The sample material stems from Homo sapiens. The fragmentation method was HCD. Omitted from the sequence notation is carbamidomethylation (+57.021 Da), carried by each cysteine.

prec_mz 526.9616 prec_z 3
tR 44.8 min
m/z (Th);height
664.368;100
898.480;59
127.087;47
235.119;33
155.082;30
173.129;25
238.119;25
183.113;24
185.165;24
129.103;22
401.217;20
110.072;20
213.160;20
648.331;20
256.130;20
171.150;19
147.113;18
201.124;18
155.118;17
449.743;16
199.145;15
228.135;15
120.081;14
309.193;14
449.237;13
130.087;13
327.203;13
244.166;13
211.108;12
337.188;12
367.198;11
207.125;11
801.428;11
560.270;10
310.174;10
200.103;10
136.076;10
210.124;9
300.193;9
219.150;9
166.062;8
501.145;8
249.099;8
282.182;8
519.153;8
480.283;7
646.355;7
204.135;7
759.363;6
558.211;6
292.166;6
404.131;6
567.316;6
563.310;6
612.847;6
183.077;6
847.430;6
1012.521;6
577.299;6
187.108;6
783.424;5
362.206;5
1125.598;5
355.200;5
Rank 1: GPTVVLNPHPSLGYK - almost certain
Modifications: none
Error: +4.0 ppm
Bonds covered: 13 of 14
Organism: Homo sapiens
Measured neutral mass: 1577.863 Da
Order not shown by the fragments: G1-P2
Peak assignments:
immonium H	110.072
a2	127.087
y1-H2O	129.103
y1-NH3	130.087
immonium Y	136.076
y1	147.113
b2	155.082
int(VV-CO)	171.150
int(TV-CO)	173.129
int(TV-H2O)	183.113
int(VL-CO)	185.165
int(VV)	199.145
int(TV)	201.124
int(PH-CO)	207.125
int(VL)	213.160
a3	228.135
int(PH)	235.119
b3-H2O	238.119
b3	256.130
int(TVV-H2O)	282.182
y2-H2O	292.166
int(TVV)	300.193
y2	310.174
a4	327.203
b4-H2O	337.188
b4	355.200
y3	367.198
y7++	401.217
y8++	449.743
y4	480.283
y10++	563.310
y5	567.316
y11++	612.847
y6-H2O	646.355
y6	664.368
y7-H2O	783.424
y7	801.428
y8	898.480
y9	1012.521
y10	1125.598